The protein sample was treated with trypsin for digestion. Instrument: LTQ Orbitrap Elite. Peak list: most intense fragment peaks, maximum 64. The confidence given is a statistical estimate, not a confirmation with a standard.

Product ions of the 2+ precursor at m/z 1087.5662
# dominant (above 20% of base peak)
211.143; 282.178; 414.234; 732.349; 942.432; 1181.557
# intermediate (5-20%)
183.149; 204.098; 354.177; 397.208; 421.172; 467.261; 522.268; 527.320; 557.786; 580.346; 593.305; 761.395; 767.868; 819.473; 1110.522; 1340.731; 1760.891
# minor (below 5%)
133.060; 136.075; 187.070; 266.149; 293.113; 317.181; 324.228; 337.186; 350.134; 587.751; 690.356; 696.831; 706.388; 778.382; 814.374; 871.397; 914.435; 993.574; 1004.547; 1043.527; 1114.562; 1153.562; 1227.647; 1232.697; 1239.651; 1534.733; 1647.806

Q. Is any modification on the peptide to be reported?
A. No, none to report.

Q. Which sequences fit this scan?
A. YEGAPPAAGGAPAAPNAALLPLAN, high, 99%

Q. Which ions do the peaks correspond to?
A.
| m/z | ion |
|---|---|
| 133.060 | y_1 |
| 136.075 | immonium Y |
| 183.149 | LP-CO internal |
| 187.070 | y_2-NH3 |
| 204.098 | y_2 |
| 211.143 | LP internal |
| 266.149 | APP internal |
| 293.113 | b_2 |
| 317.181 | y_3 |
| 324.228 | LLP internal |
| 337.186 | APPA internal |
| 350.134 | b_3 |
| 354.177 | AAPN internal |
| 397.208 | y_4-NH3 |
| 414.234 | y_4 |
| 421.172 | b_4 |
| 467.261 | PNAAL internal |
| 522.268 | PAAPNA internal |
| 527.320 | y_5 |
| 580.346 | PNAALL internal |
| 814.374 | b_9 |
| 871.397 | b_10 |
| 914.435 | a_11 |
| 942.432 | b_11 |
| 993.574 | y_10 |
| 1110.522 | b_13 |
| 1153.562 | a_14 |
| 1181.557 | b_14 |
| 1232.697 | y_13 |
| 1534.733 | b_18 |
| 1647.806 | b_19 |
| 1760.891 | b_20 |

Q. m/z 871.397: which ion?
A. The ion b_10 gives the peak at m/z 871.397; it corresponds to the first 10 residues (YEGAPPAAGG), charge 1+.